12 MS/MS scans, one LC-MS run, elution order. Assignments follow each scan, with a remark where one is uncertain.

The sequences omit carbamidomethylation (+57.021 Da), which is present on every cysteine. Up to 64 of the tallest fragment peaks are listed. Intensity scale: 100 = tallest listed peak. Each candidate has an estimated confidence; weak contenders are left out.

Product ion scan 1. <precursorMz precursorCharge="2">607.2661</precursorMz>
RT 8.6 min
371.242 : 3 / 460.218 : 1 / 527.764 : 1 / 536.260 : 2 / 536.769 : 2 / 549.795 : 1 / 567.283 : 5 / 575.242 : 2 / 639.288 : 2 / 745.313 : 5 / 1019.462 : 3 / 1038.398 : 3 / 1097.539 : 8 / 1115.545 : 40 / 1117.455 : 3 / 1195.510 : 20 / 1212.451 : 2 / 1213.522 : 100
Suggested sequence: ESSRDTS[Phospho]PVR 70%; else ESSRDT[Phospho]SPVR 20%
Fragment matches, assuming the first: {"y_3": 371.242, "b_4": 460.218, "b_5": 575.242, "y_5": 639.288, "b_7-H3PO4": 745.313, "p": 1213.522}

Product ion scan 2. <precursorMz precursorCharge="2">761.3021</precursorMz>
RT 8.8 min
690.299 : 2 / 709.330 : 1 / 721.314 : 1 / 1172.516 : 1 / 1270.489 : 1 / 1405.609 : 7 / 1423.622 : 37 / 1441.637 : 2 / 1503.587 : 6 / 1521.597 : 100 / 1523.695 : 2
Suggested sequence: HNSTTSSTS[Phospho]SGGYR 15%; else HNSTTSSTSS[Phospho]GGYR 15%; else HNSTTSST[Phospho]SSGGYR 10%; else HNSTTSS[Phospho]TSSGGYR 5%; else other 55%
Fragment matches, assuming the first: {"y_7-H3PO4": 709.330, "y_12-H3PO4": 1172.516, "y_12": 1270.489, "p": 1521.597}

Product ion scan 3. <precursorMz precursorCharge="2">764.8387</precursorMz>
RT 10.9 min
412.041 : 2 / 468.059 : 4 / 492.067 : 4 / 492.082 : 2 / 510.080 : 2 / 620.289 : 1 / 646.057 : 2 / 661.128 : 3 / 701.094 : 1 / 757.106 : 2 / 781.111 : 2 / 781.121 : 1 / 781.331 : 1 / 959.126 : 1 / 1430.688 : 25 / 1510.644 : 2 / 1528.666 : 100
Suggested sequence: RSQS[Phospho]IEQESQEK 30%; else RS[Phospho]QSIEQESQEK 30%; else other 40%
Fragment matches, assuming the first: {"y_5": 620.289, "b_6": 781.331, "p": 1528.666}

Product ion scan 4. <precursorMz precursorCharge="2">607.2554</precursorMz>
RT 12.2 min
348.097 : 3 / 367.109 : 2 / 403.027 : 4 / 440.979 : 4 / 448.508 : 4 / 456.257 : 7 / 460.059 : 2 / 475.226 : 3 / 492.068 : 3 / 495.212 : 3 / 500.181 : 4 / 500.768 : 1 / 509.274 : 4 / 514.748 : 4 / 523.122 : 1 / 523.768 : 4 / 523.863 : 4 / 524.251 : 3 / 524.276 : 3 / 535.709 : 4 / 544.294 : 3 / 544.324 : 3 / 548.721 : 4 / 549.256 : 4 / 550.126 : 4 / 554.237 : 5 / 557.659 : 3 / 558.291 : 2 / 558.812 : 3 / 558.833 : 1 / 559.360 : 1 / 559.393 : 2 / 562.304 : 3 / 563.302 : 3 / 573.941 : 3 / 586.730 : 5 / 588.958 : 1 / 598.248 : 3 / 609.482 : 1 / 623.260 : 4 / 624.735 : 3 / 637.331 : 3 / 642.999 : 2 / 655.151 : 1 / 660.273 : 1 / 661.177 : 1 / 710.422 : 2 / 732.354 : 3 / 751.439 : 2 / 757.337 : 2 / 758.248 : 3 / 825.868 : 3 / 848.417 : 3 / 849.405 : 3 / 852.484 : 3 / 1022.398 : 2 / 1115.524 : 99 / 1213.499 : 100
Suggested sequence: S[Phospho]PTPKS[Phospho]PPSR 65%; else SPT[Phospho]PKS[Phospho]PPSR 20%
Fragment matches, assuming the first: {"b_3-H2O": 348.097, "y_4": 456.257, "y_8^2": 475.226, "y_9-H2O^2": 514.748, "p-H2O^2": 598.248, "y_5": 623.260, "b_6-H3PO4": 660.273, "b_7-H3PO4": 757.337, "b_6": 758.248, "y_7": 848.417, "p": 1213.499}

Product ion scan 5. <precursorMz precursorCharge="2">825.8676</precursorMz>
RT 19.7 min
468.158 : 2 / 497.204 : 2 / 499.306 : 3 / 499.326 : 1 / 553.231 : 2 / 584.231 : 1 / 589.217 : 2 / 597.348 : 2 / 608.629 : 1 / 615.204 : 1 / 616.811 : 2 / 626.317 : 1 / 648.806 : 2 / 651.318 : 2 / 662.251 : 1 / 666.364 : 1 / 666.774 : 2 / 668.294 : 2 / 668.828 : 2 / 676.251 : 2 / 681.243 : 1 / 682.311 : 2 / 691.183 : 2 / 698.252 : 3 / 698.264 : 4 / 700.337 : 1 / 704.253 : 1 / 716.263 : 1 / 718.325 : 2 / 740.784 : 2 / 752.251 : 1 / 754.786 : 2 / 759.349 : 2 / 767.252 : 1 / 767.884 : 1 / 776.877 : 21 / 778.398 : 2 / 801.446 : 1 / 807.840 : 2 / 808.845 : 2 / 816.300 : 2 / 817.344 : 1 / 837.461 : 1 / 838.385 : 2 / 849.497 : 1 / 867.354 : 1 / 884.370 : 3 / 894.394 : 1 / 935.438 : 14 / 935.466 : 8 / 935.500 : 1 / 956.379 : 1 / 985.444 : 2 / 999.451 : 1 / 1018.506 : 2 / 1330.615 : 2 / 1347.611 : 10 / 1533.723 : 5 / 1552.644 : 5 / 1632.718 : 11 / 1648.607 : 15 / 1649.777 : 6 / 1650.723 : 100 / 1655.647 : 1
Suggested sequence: ESSPNSNPATS[Phospho]PGGIR 75%; else ESSPNSNPAT[Phospho]SPGGIR 15%
Fragment matches, assuming the first: {"b_5-H2O": 497.204, "y_5": 499.306, "b_6-H2O": 584.231, "p-H3PO4^2": 776.877, "p-NH3^2": 817.344, "y_9-H3PO4": 837.461, "y_8": 838.385, "b_9-NH3": 867.354, "b_9": 884.370, "y_9": 935.438, "y_13": 1347.611, "p": 1650.723}

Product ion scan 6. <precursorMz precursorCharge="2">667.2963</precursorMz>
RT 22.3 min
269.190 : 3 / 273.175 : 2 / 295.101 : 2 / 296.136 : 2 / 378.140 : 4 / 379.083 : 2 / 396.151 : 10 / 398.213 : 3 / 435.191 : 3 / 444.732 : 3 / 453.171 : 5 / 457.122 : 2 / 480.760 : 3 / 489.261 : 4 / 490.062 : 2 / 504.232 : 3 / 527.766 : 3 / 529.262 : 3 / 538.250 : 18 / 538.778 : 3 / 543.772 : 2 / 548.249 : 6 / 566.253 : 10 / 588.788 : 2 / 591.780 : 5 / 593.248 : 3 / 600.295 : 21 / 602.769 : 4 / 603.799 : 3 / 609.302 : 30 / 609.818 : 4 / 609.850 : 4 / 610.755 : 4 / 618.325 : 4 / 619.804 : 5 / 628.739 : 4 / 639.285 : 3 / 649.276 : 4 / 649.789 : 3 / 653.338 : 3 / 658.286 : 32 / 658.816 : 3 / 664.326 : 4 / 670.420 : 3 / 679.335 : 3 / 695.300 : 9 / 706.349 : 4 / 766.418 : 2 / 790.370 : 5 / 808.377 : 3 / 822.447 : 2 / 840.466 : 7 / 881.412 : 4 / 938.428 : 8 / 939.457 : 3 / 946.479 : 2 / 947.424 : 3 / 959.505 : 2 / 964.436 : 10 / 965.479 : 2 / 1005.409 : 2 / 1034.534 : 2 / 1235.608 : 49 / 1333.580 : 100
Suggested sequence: EEHGIELSS[Phospho]PR 80%; else EEHGIELS[Phospho]SPR 15%
Fragment matches, assuming the first: {"b_3-H2O": 378.140, "b_3": 396.151, "b_4": 453.171, "y_9-H3PO4^2": 489.261, "y_9^2": 538.250, "b_5-H2O": 548.249, "b_5": 566.253, "y_10^2": 602.769, "y_5": 639.285, "p-H2O^2": 658.286, "b_6": 695.300, "b_7-H2O": 790.370, "b_7": 808.377, "y_8-H3PO4": 840.466, "y_7": 881.412, "y_8": 938.428, "b_9-H3PO4": 964.436, "p": 1333.580}

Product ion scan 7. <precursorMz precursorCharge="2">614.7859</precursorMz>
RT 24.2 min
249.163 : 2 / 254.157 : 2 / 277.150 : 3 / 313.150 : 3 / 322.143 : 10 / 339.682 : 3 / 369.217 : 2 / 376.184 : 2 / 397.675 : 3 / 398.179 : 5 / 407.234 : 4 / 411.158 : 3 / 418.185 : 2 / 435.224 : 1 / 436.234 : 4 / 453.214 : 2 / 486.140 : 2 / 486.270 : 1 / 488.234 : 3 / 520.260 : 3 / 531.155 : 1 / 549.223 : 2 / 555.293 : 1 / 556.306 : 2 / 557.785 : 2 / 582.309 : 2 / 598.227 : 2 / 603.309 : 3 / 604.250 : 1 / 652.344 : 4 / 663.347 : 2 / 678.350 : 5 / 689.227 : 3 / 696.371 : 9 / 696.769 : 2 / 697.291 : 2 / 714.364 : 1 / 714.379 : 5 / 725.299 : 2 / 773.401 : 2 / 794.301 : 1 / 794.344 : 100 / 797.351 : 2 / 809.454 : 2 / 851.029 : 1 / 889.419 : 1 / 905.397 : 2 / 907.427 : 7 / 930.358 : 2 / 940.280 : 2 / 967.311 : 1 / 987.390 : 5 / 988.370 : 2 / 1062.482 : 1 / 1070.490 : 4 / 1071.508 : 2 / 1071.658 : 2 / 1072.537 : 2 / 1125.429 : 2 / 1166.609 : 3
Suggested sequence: SAYLPGQTS[Phospho]PK 95%
Modifications: phosphorylation on S9 | Molecular formula: C51H82N13O20P | Cleavages seen: 4 of 10
Fragment matches: {"b_3": 322.143, "y_7^2": 397.675, "b_4": 435.224, "y_7-H3PO4": 696.371, "y_6": 697.291, "y_7": 794.344, "y_8-H3PO4": 809.454, "y_8-H2O": 889.419, "y_8": 907.427, "y_9": 1070.490}

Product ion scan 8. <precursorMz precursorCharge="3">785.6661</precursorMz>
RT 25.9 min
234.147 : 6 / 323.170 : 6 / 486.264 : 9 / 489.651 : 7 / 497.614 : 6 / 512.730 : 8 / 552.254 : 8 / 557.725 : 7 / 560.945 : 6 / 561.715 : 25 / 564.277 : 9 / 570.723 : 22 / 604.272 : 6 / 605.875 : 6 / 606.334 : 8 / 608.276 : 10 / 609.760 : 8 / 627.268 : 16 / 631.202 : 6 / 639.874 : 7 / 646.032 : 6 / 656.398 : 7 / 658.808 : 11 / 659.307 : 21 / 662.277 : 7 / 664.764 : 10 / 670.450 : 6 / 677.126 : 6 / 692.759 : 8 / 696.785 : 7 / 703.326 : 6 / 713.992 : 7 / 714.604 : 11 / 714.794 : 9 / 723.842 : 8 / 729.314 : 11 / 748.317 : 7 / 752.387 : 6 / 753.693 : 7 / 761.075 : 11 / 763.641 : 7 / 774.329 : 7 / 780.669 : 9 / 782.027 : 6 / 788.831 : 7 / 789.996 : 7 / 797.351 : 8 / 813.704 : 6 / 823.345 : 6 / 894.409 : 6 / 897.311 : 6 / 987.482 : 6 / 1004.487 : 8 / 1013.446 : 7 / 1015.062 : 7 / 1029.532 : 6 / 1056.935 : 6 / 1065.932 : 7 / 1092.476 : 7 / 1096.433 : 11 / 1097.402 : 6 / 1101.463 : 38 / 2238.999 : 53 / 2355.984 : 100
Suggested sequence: TAANKS[Phospho]PCETISS[Phospho]PSSTLESK 45%; else TAANKS[Phospho]PCETIS[Phospho]SPSSTLESK 15%; else TAANKS[Phospho]PCETISSPS[Phospho]STLESK 10%; else other 30%
Fragment matches, assuming the first: {"y_2": 234.147, "b_5": 486.264, "b_10-H2O^2": 561.715, "b_10^2": 570.723, "y_11^2": 608.276, "b_11^2": 627.268, "y_12^2": 658.808, "b_12-NH3^2": 662.277, "y_10-H3PO4": 1004.487, "b_20-NH3^2": 1096.433}

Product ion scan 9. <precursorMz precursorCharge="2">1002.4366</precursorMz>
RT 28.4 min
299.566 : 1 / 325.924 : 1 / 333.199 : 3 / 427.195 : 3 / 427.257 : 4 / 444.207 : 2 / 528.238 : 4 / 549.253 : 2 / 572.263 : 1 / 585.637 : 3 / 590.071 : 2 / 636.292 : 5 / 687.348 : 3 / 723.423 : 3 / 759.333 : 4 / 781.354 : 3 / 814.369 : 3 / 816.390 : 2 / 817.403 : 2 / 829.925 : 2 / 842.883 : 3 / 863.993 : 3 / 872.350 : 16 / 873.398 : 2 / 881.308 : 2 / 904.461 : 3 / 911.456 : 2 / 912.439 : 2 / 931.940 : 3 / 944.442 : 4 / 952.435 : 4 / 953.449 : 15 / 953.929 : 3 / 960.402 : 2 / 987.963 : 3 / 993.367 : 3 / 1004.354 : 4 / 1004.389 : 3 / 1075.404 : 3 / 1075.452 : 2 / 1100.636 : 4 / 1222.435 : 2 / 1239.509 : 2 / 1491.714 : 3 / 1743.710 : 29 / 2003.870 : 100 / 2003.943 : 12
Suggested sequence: FLPNSQELGNTS[Phospho]SSEGEK 50%; else FLPNSQELGNT[Phospho]SSSEGEK 35%; else other 15%
Fragment matches, assuming the first: {"internal PNSQ": 427.195, "y_4-H2O": 444.207, "y_5": 549.253, "y_6": 636.292, "b_6": 687.348, "b_7": 816.390, "b_8-H2O": 911.456, "p-H3PO4^2": 953.449, "y_10": 1075.404, "y_16": 1743.710, "p": 2003.870}

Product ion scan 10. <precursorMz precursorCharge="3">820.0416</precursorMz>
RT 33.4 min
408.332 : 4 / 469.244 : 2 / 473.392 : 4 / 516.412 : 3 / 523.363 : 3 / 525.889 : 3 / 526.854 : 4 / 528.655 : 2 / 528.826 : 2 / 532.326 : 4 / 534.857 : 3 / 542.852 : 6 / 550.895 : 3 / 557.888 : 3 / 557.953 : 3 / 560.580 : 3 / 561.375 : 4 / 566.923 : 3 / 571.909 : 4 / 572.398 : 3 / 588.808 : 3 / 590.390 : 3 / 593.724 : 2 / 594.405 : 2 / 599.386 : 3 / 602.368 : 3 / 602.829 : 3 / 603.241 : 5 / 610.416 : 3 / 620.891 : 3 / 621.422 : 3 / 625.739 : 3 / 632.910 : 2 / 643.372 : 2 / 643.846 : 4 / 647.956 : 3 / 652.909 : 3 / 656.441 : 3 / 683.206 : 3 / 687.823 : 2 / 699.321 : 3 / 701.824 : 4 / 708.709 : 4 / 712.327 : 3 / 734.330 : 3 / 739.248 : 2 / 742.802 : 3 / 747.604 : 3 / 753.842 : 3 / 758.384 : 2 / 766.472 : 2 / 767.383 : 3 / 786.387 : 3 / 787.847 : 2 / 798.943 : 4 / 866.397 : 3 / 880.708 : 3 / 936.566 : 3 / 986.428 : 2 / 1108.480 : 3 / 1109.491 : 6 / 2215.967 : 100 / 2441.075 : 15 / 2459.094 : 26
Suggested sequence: EIPFNEDPNPNTHSSGPST[Phospho]PLK 25%; else EIPFNEDPNPNTHSSGPS[Phospho]TPLK 15%; else EIPFNEDPNPNTHSS[Phospho]GPSTPLK 10%; else other 50%
Fragment matches, assuming the first: {"b_4-H2O": 469.244, "internal PFNED": 603.241, "y_13^2": 701.824, "b_6-H2O": 712.327, "y_15-H3PO4^2": 758.384, "b_14-H2O^2": 787.847, "y_8": 866.397, "y_18^2": 986.428, "y_20^2": 1108.480, "y_20": 2215.967}

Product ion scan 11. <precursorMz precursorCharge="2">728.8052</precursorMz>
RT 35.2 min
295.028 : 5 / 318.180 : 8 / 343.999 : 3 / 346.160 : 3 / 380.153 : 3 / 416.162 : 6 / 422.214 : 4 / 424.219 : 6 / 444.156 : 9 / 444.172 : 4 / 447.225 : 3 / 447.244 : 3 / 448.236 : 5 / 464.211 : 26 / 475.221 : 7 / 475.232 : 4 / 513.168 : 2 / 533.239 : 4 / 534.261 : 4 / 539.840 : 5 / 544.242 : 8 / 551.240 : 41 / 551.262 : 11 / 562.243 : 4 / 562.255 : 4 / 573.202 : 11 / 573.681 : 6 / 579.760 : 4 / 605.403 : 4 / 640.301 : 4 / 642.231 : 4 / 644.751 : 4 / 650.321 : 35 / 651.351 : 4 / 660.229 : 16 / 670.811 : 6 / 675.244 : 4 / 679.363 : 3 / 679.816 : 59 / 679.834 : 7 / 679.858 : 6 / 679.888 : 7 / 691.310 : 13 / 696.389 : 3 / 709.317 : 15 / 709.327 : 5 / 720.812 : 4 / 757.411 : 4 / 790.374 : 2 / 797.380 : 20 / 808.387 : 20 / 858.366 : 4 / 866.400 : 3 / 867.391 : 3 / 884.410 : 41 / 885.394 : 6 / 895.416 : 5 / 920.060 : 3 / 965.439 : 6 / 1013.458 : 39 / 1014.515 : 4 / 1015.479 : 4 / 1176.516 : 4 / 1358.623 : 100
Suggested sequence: S[Phospho]LYESFVSSSDR 99%
Modifications: phosphorylation on S1 | Molecular formula: C59H90N15O26P | Cleavages seen: 7 of 11
Fragment matches: {"a_3": 416.162, "b_3": 444.156, "y_4": 464.211, "b_4-H3PO4": 475.221, "y_5-H2O": 533.239, "y_5": 551.240, "b_5-H3PO4": 562.255, "b_4": 573.202, "y_10-H2O^2": 579.760, "y_6": 650.321, "b_5": 660.229, "p-H3PO4^2": 679.816, "b_6-H3PO4": 709.317, "y_7": 797.380, "b_7-H3PO4": 808.387, "y_8-H2O": 866.400, "y_8-NH3": 867.391, "y_8": 884.410, "b_8-H3PO4": 895.416, "y_9": 1013.458, "y_10": 1176.516}

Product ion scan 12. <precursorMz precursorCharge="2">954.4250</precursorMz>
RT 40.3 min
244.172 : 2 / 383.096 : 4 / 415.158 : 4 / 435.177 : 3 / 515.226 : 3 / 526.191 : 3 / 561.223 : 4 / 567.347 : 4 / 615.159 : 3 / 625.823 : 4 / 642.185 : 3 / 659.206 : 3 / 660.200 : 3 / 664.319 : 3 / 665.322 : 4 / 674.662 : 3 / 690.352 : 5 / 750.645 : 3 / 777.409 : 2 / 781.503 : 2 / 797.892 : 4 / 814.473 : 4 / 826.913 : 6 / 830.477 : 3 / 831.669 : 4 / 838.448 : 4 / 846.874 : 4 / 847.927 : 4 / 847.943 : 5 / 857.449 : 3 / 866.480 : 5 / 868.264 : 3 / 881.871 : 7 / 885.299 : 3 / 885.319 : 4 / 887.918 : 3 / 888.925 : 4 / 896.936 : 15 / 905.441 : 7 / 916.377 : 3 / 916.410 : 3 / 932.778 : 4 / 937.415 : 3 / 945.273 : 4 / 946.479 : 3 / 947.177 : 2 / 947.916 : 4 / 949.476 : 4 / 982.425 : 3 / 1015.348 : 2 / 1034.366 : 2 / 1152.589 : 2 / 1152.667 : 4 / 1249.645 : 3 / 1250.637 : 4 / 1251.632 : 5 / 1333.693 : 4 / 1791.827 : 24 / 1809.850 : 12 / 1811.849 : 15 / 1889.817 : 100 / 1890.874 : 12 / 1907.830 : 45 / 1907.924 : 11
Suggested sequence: QSS[Phospho]FEPEFVIS[Phospho]PRPK 90%
Modifications: phosphorylation on S3 and phosphorylation on S11 | Molecular formula: C80H124N20O30P2 | Cleavages seen: 7 of 14
Fragment matches: {"b_3": 383.096, "b_5-H3PO4": 561.223, "b_5-NH3": 642.185, "b_5": 659.206, "y_5": 664.319, "y_6": 777.409, "y_13-H3PO4^2": 797.892, "y_13^2": 846.874, "b_7-NH3": 868.264, "y_14-NH3^2": 881.871, "b_7": 885.299, "p-H3PO4^2": 905.441, "b_8-NH3": 1015.348, "y_9": 1152.589, "y_10": 1249.645, "p": 1907.830}

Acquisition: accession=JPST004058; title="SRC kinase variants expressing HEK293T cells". The sample analysed here came from Homo sapiens. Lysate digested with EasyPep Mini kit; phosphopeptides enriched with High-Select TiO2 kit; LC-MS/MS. Experimental condition: strain: HEK293T; material: cell lysate; extract: TiO2 phosphopeptide enrichment. The protease here was trypsin.